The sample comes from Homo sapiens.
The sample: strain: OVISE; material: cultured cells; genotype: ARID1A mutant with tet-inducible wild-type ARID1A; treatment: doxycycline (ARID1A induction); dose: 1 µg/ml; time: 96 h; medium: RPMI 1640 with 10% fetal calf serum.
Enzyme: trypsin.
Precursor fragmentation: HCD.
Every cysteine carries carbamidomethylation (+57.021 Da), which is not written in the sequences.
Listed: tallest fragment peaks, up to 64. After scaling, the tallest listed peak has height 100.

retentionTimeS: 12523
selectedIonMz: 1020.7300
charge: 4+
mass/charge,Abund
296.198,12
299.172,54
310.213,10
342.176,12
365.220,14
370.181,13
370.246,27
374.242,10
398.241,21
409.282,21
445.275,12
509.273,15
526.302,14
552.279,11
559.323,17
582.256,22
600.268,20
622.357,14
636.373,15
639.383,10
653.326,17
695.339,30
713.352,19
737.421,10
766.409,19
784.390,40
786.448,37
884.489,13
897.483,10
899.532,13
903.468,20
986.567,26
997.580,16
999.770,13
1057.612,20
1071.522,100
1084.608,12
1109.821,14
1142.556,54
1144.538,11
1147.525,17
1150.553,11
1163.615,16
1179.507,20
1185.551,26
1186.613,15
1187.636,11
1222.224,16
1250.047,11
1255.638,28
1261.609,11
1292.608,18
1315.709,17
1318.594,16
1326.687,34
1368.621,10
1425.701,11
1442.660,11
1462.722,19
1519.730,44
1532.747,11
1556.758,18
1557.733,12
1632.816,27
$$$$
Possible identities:
1. LANVQLLDTDGGFVHSDGAISCHDMFDFLHLTGGGYAK with an M+1 precursor [highly likely]
Modified residues: only the fixed ones
Molecular formula: C180H268N48O57S2
Theoretical neutral mass: 4077.8989 Da
Bond coverage: 13 of 37
Protein match: Platelet-activating factor acetylhydrolase IB subunit alpha2 (PAFAH1B2, P68402)
Organism: Homo sapiens
Neutral mass: 4078.891 Da (M+1 peak)
Residues whose order the peaks leave open: L1-N3, D8-V14, S16-D24, M25-D27, F28-L29, G33-K38
Annotation:
- 299.172: b3
- 342.176: int(NVQ)
- 370.246: a4
- 398.241: b4
- 509.273: b5-NH3
- 526.302: b5
- 552.279: y6
- 622.357: b6-NH3
- 639.383: b6
- 653.326: y7
- 766.409: y8
- 903.468: y9
- 1109.821: y31+++
- 1147.525: y32+++
- 1163.615: y11
- 1250.047: y23++
- 1318.594: y24++
- 1556.758: y14